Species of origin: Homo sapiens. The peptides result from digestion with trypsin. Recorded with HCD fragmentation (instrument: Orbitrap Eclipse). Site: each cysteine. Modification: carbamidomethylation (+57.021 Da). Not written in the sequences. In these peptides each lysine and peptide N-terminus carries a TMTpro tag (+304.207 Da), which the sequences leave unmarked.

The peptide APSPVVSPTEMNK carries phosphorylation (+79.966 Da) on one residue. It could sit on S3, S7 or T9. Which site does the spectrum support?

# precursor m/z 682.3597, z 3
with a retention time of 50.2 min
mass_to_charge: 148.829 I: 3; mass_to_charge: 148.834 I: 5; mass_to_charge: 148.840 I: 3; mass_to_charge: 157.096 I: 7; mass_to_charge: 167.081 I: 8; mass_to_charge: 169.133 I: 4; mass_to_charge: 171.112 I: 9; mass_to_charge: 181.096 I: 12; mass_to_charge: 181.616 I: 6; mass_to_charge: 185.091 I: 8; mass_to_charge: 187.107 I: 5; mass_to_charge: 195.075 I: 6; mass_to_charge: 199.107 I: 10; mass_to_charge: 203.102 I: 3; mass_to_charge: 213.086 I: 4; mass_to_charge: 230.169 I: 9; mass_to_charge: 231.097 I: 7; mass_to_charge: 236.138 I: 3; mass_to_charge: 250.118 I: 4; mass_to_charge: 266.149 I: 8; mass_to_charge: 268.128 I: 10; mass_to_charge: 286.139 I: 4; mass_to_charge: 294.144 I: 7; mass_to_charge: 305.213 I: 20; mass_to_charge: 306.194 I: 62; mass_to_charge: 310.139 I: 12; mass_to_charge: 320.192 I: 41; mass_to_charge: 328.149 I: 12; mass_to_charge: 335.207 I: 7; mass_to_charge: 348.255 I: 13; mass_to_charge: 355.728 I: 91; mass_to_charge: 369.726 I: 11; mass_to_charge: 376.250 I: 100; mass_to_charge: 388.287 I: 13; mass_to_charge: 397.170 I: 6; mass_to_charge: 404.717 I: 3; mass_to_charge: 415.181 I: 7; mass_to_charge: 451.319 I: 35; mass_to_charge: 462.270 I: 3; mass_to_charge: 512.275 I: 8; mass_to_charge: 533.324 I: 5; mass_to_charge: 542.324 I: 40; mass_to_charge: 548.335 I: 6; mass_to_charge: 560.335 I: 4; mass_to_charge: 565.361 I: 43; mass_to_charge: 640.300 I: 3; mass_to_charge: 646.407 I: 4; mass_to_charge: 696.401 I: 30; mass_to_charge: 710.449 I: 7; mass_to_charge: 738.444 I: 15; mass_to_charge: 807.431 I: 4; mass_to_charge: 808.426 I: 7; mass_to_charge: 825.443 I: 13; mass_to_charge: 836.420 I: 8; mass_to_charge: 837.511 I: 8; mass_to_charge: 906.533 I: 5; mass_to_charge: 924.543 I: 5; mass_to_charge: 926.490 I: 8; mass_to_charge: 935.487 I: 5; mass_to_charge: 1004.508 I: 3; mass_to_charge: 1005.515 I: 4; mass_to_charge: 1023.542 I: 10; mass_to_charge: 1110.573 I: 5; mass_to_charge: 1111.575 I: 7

The ion evidence from b_5 at 836.420, b_6 at 935.487 and y_7 at 1110.573 matches a modified S3 and not a modification on S7. Putting the modification on S3 matches b_5 at 836.420, y_5 at 926.490 and y_6 at 1023.542; putting it on T9 does not. The peptide is APS[Phospho]PVVSPTEMNK, with the modification on S3.

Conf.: 99%
Peak assignments:
451.319	y_1
565.361	y_2
696.401	y_3
825.443	y_4
926.490	y_5
1023.542	y_6
512.275	y_6++
1110.573	y_7
376.250	b_1
640.300	b_3
836.420	b_5
935.487	b_6
548.335	y_2-NH3
807.431	y_4-H2O
542.324	b_3-H3PO4
738.444	b_5-H3PO4
837.511	b_6-H3PO4
924.543	b_7-H3PO4
1004.508	b_7-H2O
348.255	a_1
808.426	a_5
157.096	internal SP-CO
167.081	internal SP-H2O
171.112	internal PT-CO
181.096	internal PT-H2O
185.091	internal SP
187.107	internal VS
199.107	internal PT
203.102	internal TE-CO
213.086	internal TE-H2O
231.097	internal TE
268.128	internal SPT-H2O
286.139	internal SPT
310.139	internal PTE-H2O
328.149	internal PTE
415.181	internal SPTE
305.213	cleaved tag
1111.575	y_7 isotope